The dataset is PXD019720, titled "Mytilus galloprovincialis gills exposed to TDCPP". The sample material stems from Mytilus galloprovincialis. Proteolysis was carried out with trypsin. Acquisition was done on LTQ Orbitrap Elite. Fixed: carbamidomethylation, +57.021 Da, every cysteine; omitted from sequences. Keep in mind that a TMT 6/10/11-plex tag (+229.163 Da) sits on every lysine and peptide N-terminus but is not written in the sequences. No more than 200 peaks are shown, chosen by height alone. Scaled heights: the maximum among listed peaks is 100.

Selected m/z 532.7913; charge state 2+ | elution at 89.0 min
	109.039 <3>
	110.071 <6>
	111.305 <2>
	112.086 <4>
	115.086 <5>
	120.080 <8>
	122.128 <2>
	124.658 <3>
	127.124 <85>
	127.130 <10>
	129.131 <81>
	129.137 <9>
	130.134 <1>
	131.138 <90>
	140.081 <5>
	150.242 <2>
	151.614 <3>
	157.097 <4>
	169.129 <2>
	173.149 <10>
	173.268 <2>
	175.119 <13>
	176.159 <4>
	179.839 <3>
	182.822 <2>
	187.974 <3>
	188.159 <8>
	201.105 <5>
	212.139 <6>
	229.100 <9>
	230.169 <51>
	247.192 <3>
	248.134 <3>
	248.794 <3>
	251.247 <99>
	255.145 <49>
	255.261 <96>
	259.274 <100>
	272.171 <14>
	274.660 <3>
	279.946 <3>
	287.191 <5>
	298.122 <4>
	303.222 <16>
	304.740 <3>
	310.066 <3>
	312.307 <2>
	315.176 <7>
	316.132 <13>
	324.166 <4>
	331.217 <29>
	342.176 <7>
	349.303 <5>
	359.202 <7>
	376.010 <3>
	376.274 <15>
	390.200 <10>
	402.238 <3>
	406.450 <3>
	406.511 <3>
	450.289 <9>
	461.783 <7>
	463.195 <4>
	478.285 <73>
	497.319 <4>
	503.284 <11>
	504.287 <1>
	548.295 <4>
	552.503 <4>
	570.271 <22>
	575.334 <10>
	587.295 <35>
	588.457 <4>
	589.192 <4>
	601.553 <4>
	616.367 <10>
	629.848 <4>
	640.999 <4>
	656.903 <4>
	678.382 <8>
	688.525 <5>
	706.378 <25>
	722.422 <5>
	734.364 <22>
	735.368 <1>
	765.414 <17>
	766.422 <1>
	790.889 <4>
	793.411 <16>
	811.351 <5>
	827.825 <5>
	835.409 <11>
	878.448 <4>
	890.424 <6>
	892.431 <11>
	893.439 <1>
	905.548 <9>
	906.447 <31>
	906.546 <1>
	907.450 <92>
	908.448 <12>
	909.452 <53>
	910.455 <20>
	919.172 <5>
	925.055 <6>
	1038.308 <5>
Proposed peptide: TFPMSPR (secure)
Mods: only the fixed ones
Share of listed intensity explained: 47%
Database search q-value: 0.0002
Precursor neutral mass: 1063.568 Da
Assignments:
175.119  y1
272.171  y2
359.202  y3
587.295  y5
734.364  y6
331.217  b1
478.285  b2
575.334  b3
706.378  b4
793.411  b5
255.145  y2-NH3
342.176  y3-NH3
570.271  y5-NH3
303.222  a1
450.289  a2
678.382  a4
765.414  a5
298.122  int. PMS-H2O
316.132  int. PMS
112.086  imm(R-NH3)
120.080  imm(F)
230.169  whole tag
127.124  reporter
127.130  reporter
129.131  reporter
129.137  reporter
130.134  reporter
131.138  reporter
735.368  y6 isotope
766.422  a5 isotope